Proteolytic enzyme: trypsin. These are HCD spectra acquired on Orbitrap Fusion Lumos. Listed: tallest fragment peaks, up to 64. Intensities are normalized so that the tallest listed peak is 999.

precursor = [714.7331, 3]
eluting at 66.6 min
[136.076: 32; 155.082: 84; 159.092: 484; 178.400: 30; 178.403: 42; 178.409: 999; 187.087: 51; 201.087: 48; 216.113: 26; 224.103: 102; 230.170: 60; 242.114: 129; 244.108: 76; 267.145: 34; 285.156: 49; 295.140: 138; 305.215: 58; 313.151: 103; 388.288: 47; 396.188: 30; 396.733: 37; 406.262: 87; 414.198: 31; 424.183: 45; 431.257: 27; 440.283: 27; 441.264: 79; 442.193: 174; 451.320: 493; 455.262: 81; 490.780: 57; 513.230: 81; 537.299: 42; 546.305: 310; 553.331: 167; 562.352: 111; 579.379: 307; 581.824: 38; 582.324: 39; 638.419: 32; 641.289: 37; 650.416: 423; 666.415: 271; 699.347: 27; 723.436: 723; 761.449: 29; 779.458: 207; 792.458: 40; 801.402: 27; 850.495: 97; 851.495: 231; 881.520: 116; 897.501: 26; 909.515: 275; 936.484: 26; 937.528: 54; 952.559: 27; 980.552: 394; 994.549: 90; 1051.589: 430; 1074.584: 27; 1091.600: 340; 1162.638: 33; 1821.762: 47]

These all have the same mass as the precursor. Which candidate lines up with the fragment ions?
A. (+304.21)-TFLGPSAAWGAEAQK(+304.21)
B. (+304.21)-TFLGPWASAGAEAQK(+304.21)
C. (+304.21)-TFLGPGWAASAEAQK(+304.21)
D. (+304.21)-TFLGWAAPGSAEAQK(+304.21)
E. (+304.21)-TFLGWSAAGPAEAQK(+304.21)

Final answer: D, (+304.21)-TFLGWAAPGSAEAQK(+304.21).

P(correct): 99%
Assignments: 155.082 (int PG); 159.092 (W immonium); 201.087 (int AE); 216.113 (int GW-CO); 224.103 (int PGS-H2O); 242.114 (int PGS); 244.108 (int GW); 305.215 (tag ion); 313.151 (int APGS); 406.262 (b1+); 442.193 (int PGSAE); 451.320 (y1+); 513.230 (int PGSAEA); 537.299 (y8-H2O++); 546.305 (y8++); 553.331 (b2+); 562.352 (y2-NH3+); 579.379 (y2+); 581.824 (y9++); 582.324 (y9++ 13C); 638.419 (a3+); 650.416 (y3+); 666.415 (b3+); 723.436 (b4+); 761.449 (y4-H2O+); 779.458 (y4+); 850.495 (y5+); 881.520 (a5+); 909.515 (b5+); 937.528 (y6+); 952.559 (a6+); 980.552 (b6+); 994.549 (y7+); 1051.589 (b7+); 1074.584 (y8-NH3+); 1091.600 (y8+); 1162.638 (y9+)